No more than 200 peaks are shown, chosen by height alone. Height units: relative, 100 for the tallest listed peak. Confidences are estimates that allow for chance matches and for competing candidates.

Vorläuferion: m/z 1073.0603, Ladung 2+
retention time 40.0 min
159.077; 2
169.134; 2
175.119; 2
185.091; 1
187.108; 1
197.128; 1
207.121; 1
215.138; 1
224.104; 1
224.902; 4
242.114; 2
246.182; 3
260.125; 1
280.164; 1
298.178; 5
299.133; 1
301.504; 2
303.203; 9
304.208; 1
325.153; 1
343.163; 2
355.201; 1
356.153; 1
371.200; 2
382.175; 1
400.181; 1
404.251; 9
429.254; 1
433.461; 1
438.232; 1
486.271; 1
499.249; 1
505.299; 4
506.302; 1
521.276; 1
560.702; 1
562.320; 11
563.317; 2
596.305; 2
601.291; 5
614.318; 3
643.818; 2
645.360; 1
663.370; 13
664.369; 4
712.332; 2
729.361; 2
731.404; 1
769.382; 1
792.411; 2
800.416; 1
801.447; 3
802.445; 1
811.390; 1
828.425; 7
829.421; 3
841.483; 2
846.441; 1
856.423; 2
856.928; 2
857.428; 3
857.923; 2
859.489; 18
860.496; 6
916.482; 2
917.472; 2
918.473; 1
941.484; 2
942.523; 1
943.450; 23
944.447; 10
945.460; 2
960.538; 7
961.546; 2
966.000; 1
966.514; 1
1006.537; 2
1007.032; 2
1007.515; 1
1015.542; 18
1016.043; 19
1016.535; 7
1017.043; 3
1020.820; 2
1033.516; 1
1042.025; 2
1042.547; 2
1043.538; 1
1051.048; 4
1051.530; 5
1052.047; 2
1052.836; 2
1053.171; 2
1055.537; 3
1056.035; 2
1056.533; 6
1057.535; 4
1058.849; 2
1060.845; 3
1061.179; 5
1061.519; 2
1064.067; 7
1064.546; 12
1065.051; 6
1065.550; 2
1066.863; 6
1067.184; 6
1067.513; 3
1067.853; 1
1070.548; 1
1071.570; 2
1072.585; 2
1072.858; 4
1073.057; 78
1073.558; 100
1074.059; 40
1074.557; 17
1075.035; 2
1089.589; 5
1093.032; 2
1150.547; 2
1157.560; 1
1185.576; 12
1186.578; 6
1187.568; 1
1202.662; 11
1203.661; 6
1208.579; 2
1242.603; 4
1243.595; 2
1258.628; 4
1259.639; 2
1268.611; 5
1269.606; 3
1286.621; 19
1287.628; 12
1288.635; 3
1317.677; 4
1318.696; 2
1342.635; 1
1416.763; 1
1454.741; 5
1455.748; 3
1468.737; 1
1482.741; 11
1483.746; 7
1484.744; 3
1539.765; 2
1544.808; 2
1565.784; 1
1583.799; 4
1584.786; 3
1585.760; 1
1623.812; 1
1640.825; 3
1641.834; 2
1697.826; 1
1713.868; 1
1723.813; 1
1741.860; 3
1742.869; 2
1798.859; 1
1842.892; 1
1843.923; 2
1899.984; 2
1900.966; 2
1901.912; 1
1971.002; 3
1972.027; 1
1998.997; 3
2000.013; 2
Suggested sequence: DVRTEQVDIETPVTGTTGVK
Match confidence: 99%
Formula: C90H153N25O35
Cleavages seen: 17 of 19
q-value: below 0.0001
From protein: Uracil phosphoribosyltransferase (upp, A0ABY6IB11)
Precursor neutral mass: 2144.106 Da
Assigned peaks:
y2 246.182
y3 303.203
y4 404.251
y5 505.299
y6 562.320
y7 663.370
y9 859.489
y10 960.538
y11 1089.589
y12 1202.662
y13 1317.677
y14 1416.763
y15 1544.808
y18++ 966.000
y19++ 1015.542
b3 371.200
b5 601.291
b6 729.361
b7 828.425
b8 943.450
b9 1056.533
b10 1185.576
b11 1286.621
b11++ 643.818
b13 1482.741
b14 1583.799
b14++ 792.411
b15 1640.825
b16 1741.860
b17 1842.892
b19 1998.997
y7-H2O 645.360
y9-H2O 841.483
y10-H2O 942.523
y19-H2O++ 1006.537
b6-NH3 712.332
b7-NH3 811.390
b11-H2O 1268.611
b14-H2O 1565.784
b15-NH3 1623.812
a2 187.108
a11 1258.628
a13 1454.741
a16 1713.868
a19 1971.002
p-H2O++ 1064.067
p-NH3++ 1064.546
p++ 1073.057
TG internal 159.077
PV-CO internal 169.134
PV internal 197.128
TGT-H2O internal 242.114
TGT internal 260.125
TPV-H2O internal 280.164
TPV internal 298.178
QVD internal 343.163
PVTG internal 355.201
VRTE internal 486.271
y3 13C 304.208
y5 13C 506.302
y7 13C 664.369
b7 13C 829.421
y9 13C 860.496
b8 13C 944.447
y10 13C 961.546
y19-H2O++ 13C 1007.032
y19++ 13C 1016.043
b9 13C 1057.535
p-NH3++ 13C 1065.051
p-NH3++ 13C2 1065.550
p++ 13C 1073.558
p++ 13C2 1074.059
p++ 13C3 1074.557
b10 13C 1186.578
y12 13C 1203.661
a11 13C 1259.639
b11-H2O 13C 1269.606
b11 13C 1287.628
b11 13C2 1288.635
a13 13C 1455.748
b13 13C 1483.746
b13 13C2 1484.744
b15 13C 1641.834
b16 13C 1742.869
b19 13C 2000.013

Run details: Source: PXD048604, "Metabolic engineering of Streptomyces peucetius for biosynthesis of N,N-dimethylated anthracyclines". This one is from Streptomyces peucetius subsp. caesius. Enzyme: trypsin. Peptides were fragmented with HCD and the spectra were recorded on Q Exactive HF.